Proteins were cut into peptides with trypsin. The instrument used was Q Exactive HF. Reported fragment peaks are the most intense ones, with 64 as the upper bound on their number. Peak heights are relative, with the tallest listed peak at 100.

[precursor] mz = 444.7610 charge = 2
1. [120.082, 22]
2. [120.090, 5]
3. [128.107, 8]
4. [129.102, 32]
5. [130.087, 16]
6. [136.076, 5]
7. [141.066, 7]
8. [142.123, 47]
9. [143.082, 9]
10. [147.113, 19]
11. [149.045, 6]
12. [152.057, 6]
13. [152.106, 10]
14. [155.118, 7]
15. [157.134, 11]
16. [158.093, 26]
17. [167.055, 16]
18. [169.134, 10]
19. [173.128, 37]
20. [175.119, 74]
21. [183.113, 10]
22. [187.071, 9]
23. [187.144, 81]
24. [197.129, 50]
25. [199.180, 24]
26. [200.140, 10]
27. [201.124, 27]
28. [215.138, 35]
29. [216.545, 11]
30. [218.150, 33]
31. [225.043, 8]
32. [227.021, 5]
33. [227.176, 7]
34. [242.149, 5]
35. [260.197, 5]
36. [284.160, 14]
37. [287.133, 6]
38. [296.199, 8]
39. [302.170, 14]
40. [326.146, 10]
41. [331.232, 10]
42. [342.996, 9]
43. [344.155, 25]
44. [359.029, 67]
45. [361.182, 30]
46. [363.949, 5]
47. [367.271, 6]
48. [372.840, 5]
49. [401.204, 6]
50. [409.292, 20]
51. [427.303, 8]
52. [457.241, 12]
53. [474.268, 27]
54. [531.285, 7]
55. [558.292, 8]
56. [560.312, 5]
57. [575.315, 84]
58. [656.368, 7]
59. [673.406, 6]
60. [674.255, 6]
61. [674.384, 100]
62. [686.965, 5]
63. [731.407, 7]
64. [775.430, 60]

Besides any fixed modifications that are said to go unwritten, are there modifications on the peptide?
None to report.

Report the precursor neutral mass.
Computed: 887.507 Da. Method: (m/z − 1.00728) × 2.

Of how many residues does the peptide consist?
Residues: 8.

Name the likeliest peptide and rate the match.
ITVTLGER (99%)

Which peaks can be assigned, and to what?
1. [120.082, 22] n/a
2. [120.090, 5] n/a
3. [128.107, 8] n/a
4. [129.102, 32] n/a
5. [130.087, 16] n/a
6. [136.076, 5] n/a
7. [141.066, 7] n/a
8. [142.123, 47] n/a
9. [143.082, 9] n/a
10. [147.113, 19] n/a
11. [149.045, 6] n/a
12. [152.057, 6] n/a
13. [152.106, 10] n/a
14. [155.118, 7] n/a
15. [157.134, 11] n/a
16. [158.093, 26] y1-17
17. [167.055, 16] n/a
18. [169.134, 10] n/a
19. [173.128, 37] TV-28 internal
20. [175.119, 74] y1
21. [183.113, 10] TV-18 internal
22. [187.071, 9] GE internal
23. [187.144, 81] a2
24. [197.129, 50] b2-18
25. [199.180, 24] n/a
26. [200.140, 10] n/a
27. [201.124, 27] TV internal
28. [215.138, 35] b2
29. [216.545, 11] n/a
30. [218.150, 33] n/a
31. [225.043, 8] n/a
32. [227.021, 5] n/a
33. [227.176, 7] n/a
34. [242.149, 5] n/a
35. [260.197, 5] n/a
36. [284.160, 14] TVT-18 internal
37. [287.133, 6] y2-17
38. [296.199, 8] b3-18
39. [302.170, 14] TVT internal
40. [326.146, 10] n/a
41. [331.232, 10] n/a
42. [342.996, 9] n/a
43. [344.155, 25] y3-17
44. [359.029, 67] n/a
45. [361.182, 30] y3
46. [363.949, 5] n/a
47. [367.271, 6] n/a
48. [372.840, 5] n/a
49. [401.204, 6] TLGE internal
50. [409.292, 20] n/a
51. [427.303, 8] n/a
52. [457.241, 12] y4-17
53. [474.268, 27] y4
54. [531.285, 7] n/a
55. [558.292, 8] y5-17
56. [560.312, 5] n/a
57. [575.315, 84] y5
58. [656.368, 7] y6-18
59. [673.406, 6] n/a
60. [674.255, 6] n/a
61. [674.384, 100] y6
62. [686.965, 5] n/a
63. [731.407, 7] n/a
64. [775.430, 60] y7